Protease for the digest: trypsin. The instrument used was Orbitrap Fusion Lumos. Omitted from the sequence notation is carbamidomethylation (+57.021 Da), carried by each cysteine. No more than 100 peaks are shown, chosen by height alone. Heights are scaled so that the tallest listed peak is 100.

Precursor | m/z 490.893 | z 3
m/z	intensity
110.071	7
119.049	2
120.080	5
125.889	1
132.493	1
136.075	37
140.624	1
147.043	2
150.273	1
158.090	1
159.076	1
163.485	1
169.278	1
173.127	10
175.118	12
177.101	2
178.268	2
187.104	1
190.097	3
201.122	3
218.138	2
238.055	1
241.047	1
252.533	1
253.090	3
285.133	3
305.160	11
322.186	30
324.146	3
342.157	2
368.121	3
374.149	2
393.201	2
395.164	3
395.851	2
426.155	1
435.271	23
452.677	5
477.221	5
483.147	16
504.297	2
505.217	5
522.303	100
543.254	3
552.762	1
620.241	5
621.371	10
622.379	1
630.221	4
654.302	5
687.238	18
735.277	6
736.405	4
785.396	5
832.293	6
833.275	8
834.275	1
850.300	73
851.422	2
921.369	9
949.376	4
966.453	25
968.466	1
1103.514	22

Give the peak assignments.
mz,ion
110.07,imm(H)
120.08,imm(F)
136.08,imm(Y)
158.09,y1-NH3
173.13,int SI-CO
175.12,y1
201.12,int SI
218.14,y3²⁺
285.13,int FH
305.16,y2-NH3
322.19,y2
342.16,int GFH
368.12,int HDD
435.27,y3
477.22,a4
483.15,int HDDD
504.30,y4-H2O
505.22,b4
522.30,y4
543.25,y9-H2O²⁺
620.24,b5
621.37,y5
622.38,y5 M+1
654.30,y11²⁺
735.28,b6
736.41,y6
832.29,b7-H2O
850.30,b7
851.42,y7
921.37,a8
949.38,b8
966.45,y8
1103.51,y9

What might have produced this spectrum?
YGFHDDDVSIFR [secure]

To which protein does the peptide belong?
Iron-sulfur cluster assembly SufBD family protein SAV0846 (SAV0846, Q99VF9), residues 13 to 24.

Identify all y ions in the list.
y1, y2, y3, y4, y5, y6, y7, y8, y9 and y11.

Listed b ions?
b4, b5, b6, b7 and b8.

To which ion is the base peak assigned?
It is y4 at m/z 522.303: the last 4 residues (SIFR), charge 1+.